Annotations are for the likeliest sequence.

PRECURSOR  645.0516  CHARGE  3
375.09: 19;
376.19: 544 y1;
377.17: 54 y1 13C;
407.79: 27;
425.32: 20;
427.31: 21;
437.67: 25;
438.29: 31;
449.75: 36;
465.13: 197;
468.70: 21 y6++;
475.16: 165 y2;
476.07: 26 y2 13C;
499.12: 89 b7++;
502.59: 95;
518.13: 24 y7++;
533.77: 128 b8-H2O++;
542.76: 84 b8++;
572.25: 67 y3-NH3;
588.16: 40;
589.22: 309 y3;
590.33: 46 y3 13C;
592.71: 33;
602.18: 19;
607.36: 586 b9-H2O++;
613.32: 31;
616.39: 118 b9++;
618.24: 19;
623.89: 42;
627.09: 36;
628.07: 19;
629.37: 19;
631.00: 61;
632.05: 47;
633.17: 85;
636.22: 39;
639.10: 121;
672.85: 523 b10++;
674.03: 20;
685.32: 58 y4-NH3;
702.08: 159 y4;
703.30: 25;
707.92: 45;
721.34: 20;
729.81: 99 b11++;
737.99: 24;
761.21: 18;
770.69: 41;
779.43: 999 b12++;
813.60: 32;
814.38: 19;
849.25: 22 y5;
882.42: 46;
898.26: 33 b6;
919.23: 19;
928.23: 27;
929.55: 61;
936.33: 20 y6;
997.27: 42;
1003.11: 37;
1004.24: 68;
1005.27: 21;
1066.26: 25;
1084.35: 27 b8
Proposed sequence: (tmt)-LSEPLEVSFINVK(tmt)
Estimated probability: 0.99
Chemical formula: C84[13C]8H151N17[15N]2O25
Calculated mass: 1932.1338 Da
Precursor error: -0.4 ppm
Species: Mus musculus
Precursor neutral mass: 1932.133 Da

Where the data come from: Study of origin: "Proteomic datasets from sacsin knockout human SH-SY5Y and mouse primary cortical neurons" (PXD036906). Origin (species): Mus musculus. Enzymatic digestion was performed using trypsin. Fragmentation was carried out by CID. Fragment masses are of low resolution, good to about 0.5 m/z.